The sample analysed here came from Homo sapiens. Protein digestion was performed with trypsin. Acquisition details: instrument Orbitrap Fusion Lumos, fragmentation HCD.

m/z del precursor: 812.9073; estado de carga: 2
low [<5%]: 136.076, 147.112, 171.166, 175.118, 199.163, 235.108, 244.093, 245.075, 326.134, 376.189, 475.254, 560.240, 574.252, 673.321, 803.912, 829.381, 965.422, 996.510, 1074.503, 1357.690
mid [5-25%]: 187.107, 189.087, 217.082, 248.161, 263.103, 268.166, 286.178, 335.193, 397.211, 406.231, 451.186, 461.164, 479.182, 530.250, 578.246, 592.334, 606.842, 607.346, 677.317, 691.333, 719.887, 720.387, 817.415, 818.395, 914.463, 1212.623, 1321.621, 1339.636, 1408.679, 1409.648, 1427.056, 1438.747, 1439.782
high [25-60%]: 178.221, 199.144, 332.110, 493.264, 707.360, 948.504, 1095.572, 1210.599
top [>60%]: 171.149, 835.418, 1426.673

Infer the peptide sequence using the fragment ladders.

Precursor m/z = 812.9073, charge = 2+, neutral mass = 1623.800 Da.

y fragments, read from the C-terminus, starting with one water and one proton (19.018):
y1 147.112: +128.094 = K
y2 248.161: +101.049 = T
y3 335.193: +87.032 = S
y4 406.231: +71.038 = A
y5 493.264: +87.033 = S
y6 592.334: +99.070 = V
y7 707.360: +115.026 = D
y8 835.418: +128.058 = Q
y9 948.504: +113.086 = L/I
y10 1095.572: +147.068 = F
y11 1210.599: +115.027 = D
y12 1339.636: +129.037 = E
y13 1426.673: +87.037 = S
Between the last y ion and the whole peptide (MH+): 198.13 = a gap consistent with V + V

Stepping through the b ions from the N-terminus, beginning from a proton (1.007):
b2 199.144: +198.137 = a gap consistent with V + V
b3 286.178: +87.034 = S
b5 530.250: +244.072 = a gap, perhaps D + E, or M(+15.99) + P
b6 677.317: +147.067 = F

Combined: <198.137>SEDFLQDVSASTK. These steps give only the mass of each gap. L = Leu or Ile.

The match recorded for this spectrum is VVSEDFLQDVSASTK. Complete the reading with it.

198.137 Da is VV, whose residues add up to 198.137.
The whole peptide comes to 1623.799 Da, against 1623.800 measured.

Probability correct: 0.99
Peaks accounted for: 147.112 is y1, 171.149 is a2, 187.107 is internal VS, 189.087 is internal ST, 199.144 is b2, 217.082 is internal SE, 235.108 is internal DF-CO, 244.093 is internal QD, 245.075 is internal ED, 248.161 is y2, 263.103 is internal DF, 268.166 is b3-H2O, 286.178 is b3, 332.110 is internal SED, 335.193 is y3, 376.189 is internal DFL, 397.211 is b4-H2O, 406.231 is y4, 475.254 is y5-H2O, 479.182 is internal SEDF, 493.264 is y5, 530.250 is b5, 592.334 is y6, 677.317 is b6, 707.360 is y7, 803.912 is precursor-H2O++, 817.415 is y8-H2O, 818.395 is y8-NH3, 835.418 is y8, 948.504 is y9, 1095.572 is y10, 1210.599 is y11, 1321.621 is y12-H2O, 1339.636 is y12, 1409.648 is y13-NH3, 1426.673 is y13